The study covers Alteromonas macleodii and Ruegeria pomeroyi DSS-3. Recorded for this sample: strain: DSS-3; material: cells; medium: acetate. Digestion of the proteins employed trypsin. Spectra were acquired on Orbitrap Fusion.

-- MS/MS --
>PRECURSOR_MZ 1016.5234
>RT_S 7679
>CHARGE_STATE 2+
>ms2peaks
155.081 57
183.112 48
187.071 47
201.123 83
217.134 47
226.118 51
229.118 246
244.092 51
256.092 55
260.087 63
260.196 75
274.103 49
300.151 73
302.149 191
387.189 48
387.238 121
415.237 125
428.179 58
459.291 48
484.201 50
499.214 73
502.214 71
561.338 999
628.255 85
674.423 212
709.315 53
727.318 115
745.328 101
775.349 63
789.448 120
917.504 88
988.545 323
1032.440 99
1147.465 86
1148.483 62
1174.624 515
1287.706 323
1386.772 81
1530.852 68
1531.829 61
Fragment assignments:
- 155.081: int. PG
- 187.071: int. DA
- 201.123: a2+
- 229.118: b2+
- 244.092: int. QD
- 256.092: int. DAS-H2O
- 260.087: int. SDG
- 260.196: y2+
- 274.103: int. DAS
- 300.151: b3+
- 302.149: int. PGF
- 387.189: b4+
- 484.201: b5-H2O+
- 502.214: b5+
- 561.338: y5+
- 628.255: b7-H2O+
- 674.423: y6+
- 727.318: b8-H2O+
- 745.328: b8+
- 789.448: y7+
- 917.504: y8+
- 988.545: y9+
- 1174.624: y10+
- 1287.706: y11+
- 1386.772: y12+
Putative IDs:
1. LDASDGSVIWAQDLPGFIK | 99%
PTMs: none
Molecular formula: C93H142N22O29
Calculated mass: 2031.0313 Da
Precursor mass error: +0.5 ppm
Matched intensity: 80%
Backbone bonds with an ion: 13 of 18
Protein: PQQ enzyme repeat family protein (SPO2329, Q5LR03)
Location: 332-350
Protein's organism: Ruegeria pomeroyi
Observed mass: 2031.032 Da
Stretches of unproven order: L1-D2, G6-S7, P15-F17, I18-K19